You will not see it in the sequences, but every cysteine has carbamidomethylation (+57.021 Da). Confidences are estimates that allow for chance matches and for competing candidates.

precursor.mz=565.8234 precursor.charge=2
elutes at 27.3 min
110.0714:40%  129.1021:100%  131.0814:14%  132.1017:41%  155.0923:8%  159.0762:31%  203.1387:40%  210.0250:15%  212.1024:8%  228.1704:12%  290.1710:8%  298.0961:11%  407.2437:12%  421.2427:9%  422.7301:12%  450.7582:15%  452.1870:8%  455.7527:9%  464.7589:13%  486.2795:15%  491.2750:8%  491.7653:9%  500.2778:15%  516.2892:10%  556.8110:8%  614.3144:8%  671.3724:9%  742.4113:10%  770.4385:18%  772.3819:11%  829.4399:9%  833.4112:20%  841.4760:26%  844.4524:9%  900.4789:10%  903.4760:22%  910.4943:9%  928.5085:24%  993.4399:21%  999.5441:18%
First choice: VKGKEEVASAL
Conf.: very high, 99%
Next best: none close
Molecular formula: C49H87N13O17; Monoisotopic mass: 1129.6343 Da; Mass error: -1.8 ppm; Backbone bonds with an ion: 7 of 10; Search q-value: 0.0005; From protein: Ras/Rap GTPase-activating protein SynGAP (SYNGAP1, Q96PV0); Protein positions: 441-451
Annotated peaks: 131.08 -> internal AS-CO, 132.10 -> y1, 159.08 -> internal AS, 203.14 -> y2, 228.17 -> b2, 290.17 -> y3, 421.24 -> b8++, 455.75 -> b9-H2O++, 464.76 -> b9++, 491.28 -> b10-H2O++, 491.77 -> b10-NH3++, 500.28 -> b10++, 516.29 -> y10++, 671.37 -> b6, 770.44 -> b7, 841.48 -> b8, 903.48 -> y9, 910.49 -> b9-H2O, 928.51 -> b9, 999.54 -> b10

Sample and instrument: Organism(s): Homo sapiens. The sample: material: prefrontal cortex, sarkosyl-insoluble filament extract; clinical group: FTLD-TDP type C; extract: sarkosyl-insoluble, chymotrypsin digest; fraction: 1. The proteins underwent chymotrypsin digestion. MS/MS on Q Exactive Plus, fragmentation by HCD.